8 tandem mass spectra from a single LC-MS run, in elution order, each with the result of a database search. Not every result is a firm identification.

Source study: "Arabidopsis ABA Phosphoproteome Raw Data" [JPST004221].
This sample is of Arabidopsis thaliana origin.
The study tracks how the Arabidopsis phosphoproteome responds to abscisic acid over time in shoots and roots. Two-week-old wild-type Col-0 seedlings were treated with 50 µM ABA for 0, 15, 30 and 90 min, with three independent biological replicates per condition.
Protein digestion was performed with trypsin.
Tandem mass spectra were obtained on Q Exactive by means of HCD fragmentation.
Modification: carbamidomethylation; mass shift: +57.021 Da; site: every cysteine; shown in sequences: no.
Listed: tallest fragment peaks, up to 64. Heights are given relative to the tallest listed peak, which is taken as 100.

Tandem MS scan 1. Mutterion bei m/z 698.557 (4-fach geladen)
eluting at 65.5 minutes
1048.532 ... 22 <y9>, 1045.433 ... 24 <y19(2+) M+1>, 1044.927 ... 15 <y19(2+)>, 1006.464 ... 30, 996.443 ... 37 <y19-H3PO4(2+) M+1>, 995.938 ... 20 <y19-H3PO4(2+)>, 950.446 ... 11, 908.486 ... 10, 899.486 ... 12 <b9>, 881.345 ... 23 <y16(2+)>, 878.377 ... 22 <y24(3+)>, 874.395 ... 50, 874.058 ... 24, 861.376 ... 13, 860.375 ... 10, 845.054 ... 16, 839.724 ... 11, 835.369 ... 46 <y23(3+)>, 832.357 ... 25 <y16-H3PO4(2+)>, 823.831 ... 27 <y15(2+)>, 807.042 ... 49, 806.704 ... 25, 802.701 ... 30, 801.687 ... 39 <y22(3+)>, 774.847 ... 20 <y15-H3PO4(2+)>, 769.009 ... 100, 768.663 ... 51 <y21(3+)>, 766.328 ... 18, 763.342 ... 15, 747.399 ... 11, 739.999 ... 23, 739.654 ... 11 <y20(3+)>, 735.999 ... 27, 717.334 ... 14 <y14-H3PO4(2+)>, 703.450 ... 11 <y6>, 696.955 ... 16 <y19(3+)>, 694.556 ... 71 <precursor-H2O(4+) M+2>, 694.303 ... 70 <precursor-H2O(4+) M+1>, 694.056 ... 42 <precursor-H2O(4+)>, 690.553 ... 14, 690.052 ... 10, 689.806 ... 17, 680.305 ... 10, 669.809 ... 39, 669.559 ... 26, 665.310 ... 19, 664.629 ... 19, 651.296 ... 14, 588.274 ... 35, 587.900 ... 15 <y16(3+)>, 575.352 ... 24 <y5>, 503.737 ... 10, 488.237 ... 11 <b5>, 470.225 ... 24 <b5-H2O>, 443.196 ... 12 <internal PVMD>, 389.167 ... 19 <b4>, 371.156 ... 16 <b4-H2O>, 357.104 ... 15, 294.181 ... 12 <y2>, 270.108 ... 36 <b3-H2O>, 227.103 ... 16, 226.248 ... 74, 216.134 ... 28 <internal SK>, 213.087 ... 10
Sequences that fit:
#1 GTETVSKPVMDN(+0.98)GSGDS(+79.97)DDDKPLAFK, 0.90

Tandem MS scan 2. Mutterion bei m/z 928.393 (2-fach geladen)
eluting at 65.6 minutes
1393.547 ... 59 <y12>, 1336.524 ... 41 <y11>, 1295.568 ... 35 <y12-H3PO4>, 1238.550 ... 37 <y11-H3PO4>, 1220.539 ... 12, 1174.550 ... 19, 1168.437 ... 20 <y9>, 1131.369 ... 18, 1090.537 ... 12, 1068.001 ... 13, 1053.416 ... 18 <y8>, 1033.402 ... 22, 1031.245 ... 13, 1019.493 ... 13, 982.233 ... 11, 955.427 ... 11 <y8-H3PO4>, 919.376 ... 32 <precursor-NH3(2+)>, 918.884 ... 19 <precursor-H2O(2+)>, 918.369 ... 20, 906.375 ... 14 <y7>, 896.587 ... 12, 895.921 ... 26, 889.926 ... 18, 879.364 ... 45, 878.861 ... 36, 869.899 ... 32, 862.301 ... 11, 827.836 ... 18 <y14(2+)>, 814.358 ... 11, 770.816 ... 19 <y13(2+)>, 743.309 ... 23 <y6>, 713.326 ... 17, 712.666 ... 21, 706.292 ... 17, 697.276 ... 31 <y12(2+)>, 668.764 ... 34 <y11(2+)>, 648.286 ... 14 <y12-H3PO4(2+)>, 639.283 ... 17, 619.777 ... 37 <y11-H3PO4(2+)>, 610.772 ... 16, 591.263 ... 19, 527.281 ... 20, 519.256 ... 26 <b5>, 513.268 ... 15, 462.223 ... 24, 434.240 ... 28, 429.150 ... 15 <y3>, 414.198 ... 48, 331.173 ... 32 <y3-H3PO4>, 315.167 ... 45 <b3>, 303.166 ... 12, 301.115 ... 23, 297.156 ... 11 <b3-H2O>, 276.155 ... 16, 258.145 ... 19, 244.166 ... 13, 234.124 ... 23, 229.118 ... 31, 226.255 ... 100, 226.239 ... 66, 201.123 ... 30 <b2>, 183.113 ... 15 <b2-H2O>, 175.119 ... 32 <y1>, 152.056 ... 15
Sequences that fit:
#1 LSNFGPADM(+15.99)YSVQSS(+79.97)R as its M+1 isotope, 0.55
#2 LSNFGPADM(+15.99)YSVQS(+79.97)SR as its M+1 isotope, 0.45
These differ only in where the modification sits.

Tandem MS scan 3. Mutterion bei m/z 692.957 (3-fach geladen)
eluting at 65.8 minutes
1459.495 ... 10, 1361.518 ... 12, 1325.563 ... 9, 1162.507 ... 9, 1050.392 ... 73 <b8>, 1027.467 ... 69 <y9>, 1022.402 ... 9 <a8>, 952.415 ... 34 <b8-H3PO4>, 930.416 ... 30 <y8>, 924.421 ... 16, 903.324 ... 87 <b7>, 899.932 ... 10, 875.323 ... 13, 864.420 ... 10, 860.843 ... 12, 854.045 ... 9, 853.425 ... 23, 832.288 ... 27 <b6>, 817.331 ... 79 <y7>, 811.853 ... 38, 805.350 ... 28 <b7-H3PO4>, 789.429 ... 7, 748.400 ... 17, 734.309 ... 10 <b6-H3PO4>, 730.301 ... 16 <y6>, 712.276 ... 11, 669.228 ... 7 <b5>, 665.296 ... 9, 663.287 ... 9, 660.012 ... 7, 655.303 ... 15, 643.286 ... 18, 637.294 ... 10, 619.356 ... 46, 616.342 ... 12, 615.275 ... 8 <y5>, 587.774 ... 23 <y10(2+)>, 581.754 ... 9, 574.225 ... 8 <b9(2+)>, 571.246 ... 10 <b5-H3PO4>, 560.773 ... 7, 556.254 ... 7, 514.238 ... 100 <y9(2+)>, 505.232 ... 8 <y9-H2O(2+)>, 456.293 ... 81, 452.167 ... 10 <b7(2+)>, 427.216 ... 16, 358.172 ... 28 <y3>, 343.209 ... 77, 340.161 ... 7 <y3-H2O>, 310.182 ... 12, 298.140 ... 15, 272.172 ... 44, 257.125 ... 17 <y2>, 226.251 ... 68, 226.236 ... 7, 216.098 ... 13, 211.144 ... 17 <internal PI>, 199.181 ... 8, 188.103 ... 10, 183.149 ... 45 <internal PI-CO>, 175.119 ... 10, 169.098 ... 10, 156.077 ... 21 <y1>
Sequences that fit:
#1 RSES(+79.97)EYAFPISDEQTTH, 0.50
#2 RS(+79.97)ESEYAFPISDEQTTH, 0.45
These differ only in where the modification sits.

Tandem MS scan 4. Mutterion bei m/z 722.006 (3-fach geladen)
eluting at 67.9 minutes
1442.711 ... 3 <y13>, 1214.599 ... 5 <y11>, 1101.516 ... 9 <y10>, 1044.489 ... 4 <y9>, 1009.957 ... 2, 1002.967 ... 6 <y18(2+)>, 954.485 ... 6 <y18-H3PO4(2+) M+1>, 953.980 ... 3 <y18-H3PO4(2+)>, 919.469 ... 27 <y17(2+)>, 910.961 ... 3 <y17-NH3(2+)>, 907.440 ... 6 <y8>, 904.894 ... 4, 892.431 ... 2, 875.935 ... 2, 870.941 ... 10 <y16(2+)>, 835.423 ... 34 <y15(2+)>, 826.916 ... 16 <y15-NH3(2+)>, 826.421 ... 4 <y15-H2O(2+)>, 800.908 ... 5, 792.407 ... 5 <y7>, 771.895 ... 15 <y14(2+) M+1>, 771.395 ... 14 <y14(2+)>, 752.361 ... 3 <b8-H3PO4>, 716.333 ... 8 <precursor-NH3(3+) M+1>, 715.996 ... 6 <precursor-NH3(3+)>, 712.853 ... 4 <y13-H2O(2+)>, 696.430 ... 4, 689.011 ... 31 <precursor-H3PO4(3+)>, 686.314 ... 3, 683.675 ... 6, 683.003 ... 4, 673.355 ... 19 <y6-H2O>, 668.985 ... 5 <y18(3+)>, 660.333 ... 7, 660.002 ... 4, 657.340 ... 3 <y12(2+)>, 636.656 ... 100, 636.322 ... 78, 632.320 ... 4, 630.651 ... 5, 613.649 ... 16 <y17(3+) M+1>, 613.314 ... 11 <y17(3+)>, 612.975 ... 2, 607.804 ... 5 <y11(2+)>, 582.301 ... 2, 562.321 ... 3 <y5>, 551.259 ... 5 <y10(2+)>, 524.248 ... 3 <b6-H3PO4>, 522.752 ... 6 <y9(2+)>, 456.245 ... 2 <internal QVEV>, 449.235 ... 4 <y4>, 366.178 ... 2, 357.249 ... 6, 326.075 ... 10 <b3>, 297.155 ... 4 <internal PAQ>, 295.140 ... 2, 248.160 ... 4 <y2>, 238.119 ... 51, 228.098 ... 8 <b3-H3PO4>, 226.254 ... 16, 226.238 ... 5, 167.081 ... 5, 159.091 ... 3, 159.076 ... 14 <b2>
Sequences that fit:
#1 SAS(+79.97)PAQVEVLGHDTEISNTK as its M+1 isotope, 0.99

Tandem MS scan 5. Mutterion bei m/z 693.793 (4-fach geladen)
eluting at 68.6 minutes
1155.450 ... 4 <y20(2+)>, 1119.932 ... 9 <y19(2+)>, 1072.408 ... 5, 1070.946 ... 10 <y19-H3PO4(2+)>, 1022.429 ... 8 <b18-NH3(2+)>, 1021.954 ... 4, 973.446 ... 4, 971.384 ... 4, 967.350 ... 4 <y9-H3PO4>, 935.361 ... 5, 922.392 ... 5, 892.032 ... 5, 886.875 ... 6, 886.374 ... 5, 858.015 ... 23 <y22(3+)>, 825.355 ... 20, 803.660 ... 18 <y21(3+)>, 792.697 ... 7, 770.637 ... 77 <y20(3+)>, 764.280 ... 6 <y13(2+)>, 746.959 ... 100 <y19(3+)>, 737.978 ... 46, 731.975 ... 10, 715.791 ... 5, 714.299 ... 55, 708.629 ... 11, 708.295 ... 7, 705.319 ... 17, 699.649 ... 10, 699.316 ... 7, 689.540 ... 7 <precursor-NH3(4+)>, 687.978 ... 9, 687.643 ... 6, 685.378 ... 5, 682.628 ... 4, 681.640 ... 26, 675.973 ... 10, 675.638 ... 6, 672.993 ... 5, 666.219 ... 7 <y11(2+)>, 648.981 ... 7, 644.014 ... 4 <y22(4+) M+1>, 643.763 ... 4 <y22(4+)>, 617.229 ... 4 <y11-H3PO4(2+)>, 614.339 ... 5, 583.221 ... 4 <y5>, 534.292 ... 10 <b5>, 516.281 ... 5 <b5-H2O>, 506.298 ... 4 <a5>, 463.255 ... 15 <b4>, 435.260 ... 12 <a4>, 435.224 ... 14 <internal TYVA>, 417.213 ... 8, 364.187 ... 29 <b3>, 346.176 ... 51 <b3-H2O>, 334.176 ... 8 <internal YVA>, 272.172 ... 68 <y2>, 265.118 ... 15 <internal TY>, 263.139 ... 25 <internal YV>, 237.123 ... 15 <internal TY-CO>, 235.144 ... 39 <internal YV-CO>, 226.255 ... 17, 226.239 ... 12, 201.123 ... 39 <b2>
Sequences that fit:
#1 VTYVAPPRPPS(+79.97)PVHEGS(+79.97)EEGSS(+79.97)PR, 0.70
#2 VTYVAPPRPPS(+79.97)PVHEGS(+79.97)EEGS(+79.97)SPR, 0.10
#3 VTYVAPPRPPS(+79.97)PVHEGSEEGS(+79.97)S(+79.97)PR, 0.10
These differ only in where the modification sits.

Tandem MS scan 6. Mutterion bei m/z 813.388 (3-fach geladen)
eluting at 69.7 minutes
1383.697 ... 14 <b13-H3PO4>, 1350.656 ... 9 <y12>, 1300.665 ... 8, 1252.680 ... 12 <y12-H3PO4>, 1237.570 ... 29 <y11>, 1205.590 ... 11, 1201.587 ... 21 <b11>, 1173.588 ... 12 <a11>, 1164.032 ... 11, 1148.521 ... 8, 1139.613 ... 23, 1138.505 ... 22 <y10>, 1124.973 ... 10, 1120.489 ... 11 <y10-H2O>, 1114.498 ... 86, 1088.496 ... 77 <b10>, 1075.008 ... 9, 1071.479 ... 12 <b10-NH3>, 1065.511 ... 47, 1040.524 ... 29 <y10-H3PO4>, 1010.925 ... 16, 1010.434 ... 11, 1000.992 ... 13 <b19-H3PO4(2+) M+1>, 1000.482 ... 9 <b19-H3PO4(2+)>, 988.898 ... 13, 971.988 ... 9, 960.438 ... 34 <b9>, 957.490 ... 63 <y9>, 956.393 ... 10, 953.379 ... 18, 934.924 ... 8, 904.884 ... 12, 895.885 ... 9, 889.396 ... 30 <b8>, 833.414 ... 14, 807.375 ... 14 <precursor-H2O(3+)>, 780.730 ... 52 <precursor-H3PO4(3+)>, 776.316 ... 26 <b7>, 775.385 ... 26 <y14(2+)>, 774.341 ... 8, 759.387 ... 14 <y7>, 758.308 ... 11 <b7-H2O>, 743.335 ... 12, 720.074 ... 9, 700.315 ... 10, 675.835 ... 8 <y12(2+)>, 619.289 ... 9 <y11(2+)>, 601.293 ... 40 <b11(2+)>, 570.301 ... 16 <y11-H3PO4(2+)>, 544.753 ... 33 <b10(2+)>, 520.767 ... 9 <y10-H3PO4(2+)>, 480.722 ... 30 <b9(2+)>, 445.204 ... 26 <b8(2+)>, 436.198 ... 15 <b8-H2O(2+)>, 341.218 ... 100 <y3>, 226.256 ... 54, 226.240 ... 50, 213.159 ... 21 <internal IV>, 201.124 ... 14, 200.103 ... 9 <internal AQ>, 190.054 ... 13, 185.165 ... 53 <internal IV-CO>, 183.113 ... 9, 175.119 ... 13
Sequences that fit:
#1 NRDDSSTLAQIVT(+79.97)PTTTTDPPK, 0.90

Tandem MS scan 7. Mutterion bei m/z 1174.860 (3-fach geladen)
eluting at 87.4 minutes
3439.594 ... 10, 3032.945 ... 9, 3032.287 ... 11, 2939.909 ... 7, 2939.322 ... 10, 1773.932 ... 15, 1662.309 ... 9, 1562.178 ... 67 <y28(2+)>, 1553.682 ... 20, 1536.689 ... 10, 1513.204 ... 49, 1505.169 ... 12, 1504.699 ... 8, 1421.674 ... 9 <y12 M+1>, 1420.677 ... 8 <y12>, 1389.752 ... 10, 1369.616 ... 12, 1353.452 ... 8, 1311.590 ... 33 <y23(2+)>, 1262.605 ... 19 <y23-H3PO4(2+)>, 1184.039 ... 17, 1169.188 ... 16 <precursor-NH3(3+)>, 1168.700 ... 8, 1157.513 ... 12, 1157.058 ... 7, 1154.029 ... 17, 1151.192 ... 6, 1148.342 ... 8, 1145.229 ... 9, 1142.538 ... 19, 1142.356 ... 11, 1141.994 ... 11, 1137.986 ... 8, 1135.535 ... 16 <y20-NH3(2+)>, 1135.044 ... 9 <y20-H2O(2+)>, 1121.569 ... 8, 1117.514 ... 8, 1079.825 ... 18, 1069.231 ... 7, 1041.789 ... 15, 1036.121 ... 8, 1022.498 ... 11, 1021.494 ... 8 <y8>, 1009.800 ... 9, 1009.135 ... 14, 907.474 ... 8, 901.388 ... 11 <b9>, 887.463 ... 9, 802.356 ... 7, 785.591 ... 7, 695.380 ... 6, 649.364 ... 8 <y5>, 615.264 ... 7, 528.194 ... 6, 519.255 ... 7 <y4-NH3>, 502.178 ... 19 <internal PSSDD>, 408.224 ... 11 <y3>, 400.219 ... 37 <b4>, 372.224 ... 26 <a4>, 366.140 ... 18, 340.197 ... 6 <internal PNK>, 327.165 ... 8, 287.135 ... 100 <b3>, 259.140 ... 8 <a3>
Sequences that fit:
#1 TANLPSSDDPS(+79.97)APNKPESVN(+0.98)GDQVDQEIQNFK, 0.75
#2 TANLPSSDDPS(+79.97)APN(+0.98)KPESVNGDQVDQEIQNFK, 0.15

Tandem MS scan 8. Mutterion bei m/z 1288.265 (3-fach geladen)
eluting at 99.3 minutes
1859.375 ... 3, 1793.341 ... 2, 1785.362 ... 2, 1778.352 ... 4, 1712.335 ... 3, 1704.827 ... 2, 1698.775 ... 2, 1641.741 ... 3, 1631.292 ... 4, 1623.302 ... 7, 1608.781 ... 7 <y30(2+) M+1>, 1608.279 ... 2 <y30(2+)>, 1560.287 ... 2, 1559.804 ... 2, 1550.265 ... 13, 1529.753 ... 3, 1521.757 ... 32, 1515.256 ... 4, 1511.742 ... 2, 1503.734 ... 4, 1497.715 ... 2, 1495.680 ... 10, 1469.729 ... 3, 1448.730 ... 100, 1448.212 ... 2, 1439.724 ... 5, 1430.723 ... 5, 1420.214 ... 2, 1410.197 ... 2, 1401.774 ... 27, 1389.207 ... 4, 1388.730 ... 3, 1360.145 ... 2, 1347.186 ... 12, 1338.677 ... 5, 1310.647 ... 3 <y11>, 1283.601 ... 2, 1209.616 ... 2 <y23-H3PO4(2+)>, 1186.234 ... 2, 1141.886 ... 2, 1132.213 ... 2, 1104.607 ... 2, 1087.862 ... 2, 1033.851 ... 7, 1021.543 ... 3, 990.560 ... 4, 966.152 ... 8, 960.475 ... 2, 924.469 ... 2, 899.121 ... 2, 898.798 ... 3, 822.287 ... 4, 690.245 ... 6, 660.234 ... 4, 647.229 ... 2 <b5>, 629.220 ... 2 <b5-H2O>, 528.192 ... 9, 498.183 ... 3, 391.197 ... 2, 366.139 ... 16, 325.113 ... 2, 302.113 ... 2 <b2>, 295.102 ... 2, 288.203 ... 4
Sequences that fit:
#1 DWDTEPLSTVTTTNVTNSESSSAQLSSLQNKS(+79.97)PTR as its M+1 isotope, 0.40